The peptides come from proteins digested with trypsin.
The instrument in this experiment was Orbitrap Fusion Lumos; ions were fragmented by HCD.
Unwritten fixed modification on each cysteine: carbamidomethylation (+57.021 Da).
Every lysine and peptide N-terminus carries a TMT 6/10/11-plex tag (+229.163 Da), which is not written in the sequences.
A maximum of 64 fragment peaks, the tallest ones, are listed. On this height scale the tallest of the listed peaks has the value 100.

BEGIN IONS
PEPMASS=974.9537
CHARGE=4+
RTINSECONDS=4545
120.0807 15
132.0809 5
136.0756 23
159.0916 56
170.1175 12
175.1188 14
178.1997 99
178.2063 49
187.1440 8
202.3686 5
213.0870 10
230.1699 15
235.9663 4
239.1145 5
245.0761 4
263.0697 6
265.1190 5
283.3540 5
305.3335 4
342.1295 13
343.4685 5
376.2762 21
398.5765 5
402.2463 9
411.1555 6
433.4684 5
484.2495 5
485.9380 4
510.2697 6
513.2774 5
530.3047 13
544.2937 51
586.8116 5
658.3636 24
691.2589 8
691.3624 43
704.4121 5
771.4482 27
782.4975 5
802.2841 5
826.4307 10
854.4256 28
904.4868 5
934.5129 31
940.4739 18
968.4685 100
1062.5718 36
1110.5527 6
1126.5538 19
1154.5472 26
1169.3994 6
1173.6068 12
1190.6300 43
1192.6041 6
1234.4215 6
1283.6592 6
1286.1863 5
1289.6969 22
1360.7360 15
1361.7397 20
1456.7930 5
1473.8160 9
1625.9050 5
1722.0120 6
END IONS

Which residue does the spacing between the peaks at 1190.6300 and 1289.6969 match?
The gap amounts to 99.0669; the matching residue is valine (V) at residue mass 99.0684.

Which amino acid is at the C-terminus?
The residue is arginine (R).

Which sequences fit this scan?
AQDFYNWPDESFDEM[+15.9949]DSTLAVQQYIQQNIR (99%)

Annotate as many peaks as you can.
- 175.12: y1
- 402.25: y3
- 530.30: y4
- 658.36: y5
- 771.45: y6
- 934.51: y7
- 1062.57: y8
- 1190.63: y9
- 1289.70: y10
- 1360.74: y11
- 1473.82: y12
- 544.29: b3
- 691.36: b4
- 854.43: b5
- 968.47: b6
- 1154.55: b7
- 513.28: y4-NH3
- 1173.61: y9-NH3
- 1456.79: y12-NH3
- 826.43: a5
- 940.47: a6
- 1126.55: a7
- 213.09: int PD
- 245.08: int DE
- 263.07: int M[+15.9949]D
- 342.13: int PDE
- 484.25: int IQQN
- 691.26: int PDESFD
- 120.08: imm(F)
- 136.08: imm(Y)
- 159.09: imm(W)
- 230.17: intact tag
- 1361.74: y11 13C

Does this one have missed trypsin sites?
Missed sites: 0.